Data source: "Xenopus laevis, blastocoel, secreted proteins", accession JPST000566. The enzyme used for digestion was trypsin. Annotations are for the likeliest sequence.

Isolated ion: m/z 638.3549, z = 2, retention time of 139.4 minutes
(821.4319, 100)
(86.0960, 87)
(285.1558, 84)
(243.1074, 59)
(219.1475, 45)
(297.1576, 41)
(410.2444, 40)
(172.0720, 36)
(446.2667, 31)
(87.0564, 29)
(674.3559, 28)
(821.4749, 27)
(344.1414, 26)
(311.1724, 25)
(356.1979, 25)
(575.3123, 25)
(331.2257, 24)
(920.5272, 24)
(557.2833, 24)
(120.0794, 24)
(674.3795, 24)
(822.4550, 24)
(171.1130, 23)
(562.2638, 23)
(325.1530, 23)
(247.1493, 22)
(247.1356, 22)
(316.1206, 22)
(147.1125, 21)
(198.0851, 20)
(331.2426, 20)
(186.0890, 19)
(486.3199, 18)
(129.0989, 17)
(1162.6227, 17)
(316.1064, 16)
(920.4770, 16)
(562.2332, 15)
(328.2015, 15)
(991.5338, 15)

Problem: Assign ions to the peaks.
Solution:
m/z 147.1125: y1
m/z 331.2257: y3
m/z 446.2667: y4
m/z 575.3123: y5
m/z 674.3795: y6
m/z 821.4319: y7
m/z 920.5272: y8
m/z 991.5338: y9
m/z 1162.6227: y11
m/z 171.1130: b2
m/z 285.1558: b3
m/z 356.1979: b4
m/z 557.2833: y5-H2O
m/z 328.2015: a4
m/z 172.0720: internal GN
m/z 186.0890: internal NA
m/z 219.1475: internal VF-CO
m/z 243.1074: internal GNA
m/z 247.1493: internal VF
m/z 316.1206: internal EDA
m/z 344.1414: internal VED
m/z 86.0960: L/I immonium
m/z 87.0564: N immonium
m/z 120.0794: F immonium

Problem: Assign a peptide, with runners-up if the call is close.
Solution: IGNAVFVEDALK (0.99)

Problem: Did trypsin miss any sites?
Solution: No missed sites.

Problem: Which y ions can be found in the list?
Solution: y1, y3, y4, y5, y6, y7, y8, y9 and y11.

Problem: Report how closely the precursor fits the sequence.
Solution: With a calculated m/z of 638.3508, the error comes to +6.4 ppm.